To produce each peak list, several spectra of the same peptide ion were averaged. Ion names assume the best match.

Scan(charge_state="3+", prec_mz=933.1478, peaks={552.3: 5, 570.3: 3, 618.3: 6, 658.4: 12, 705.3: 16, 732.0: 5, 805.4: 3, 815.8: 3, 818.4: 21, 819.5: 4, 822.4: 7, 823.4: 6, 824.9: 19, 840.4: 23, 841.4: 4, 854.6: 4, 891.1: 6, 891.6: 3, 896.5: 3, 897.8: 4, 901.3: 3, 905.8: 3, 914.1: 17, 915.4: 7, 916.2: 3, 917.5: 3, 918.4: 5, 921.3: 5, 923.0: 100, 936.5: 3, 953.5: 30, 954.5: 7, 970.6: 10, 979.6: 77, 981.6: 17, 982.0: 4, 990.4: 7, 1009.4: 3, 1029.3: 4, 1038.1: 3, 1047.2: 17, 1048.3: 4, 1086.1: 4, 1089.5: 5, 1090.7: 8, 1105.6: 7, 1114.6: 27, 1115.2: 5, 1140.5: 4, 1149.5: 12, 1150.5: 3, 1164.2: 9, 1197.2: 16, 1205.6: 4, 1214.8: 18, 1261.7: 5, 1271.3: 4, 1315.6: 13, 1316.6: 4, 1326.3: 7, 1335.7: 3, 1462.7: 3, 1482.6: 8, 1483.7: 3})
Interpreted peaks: 618.3 y5 | 705.3 y6 +S | 818.4 y7 +I | 1089.5 y10 +GTI | 1315.6 y12 +PE | 658.4 y12^2 | 1462.7 y13 +M(ox) | 732.0 y13^2 | 824.9 y15^2 +GE | 923.0 y17^2 +PV | 979.6 y18^2 +L | 1086.1 y20^2 +NV | 1114.6 y21^2 +G | 1164.2 y22^2 +V | 1214.8 y23^2 +T | 1271.3 y24^2 +L | 570.3 b6 | 840.4 b9 +GNV | 953.5 b10 +L | 1149.5 b12 +PV | 1335.7 b14 +GE | 1482.6 b15 +M(ox) | 1047.2 b21^2 | 1090.7 b22^2 +S | 1197.2 b24^2 +NV | 1261.7 b25^2 +E | 1326.3 b26^2 +E | 914.1 y17-H2O^2 | 970.6 y18-H2O^2 | 552.3 b6-H2O | 822.4 b9-H2O | 936.5 b10-NH3 | 981.6 b20-H2O^2 | 819.5 y7 13C | 841.4 b9 13C | 954.5 b10 13C | 1150.5 b12 13C | 1316.6 y12 13C | 1483.7 b15 13C
Peptide matches:
1) NAALTVGNVLPVGEM(ox)PEGTIISNVEEK (prob. 0.99)
Molecular formula: C120H201N31O43S; Share of listed intensity explained: 84%

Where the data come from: Organism: Schizosaccharomyces pombe. Peptides were fragmented with CID. The fragment scans are low resolution (about ±0.5 m/z).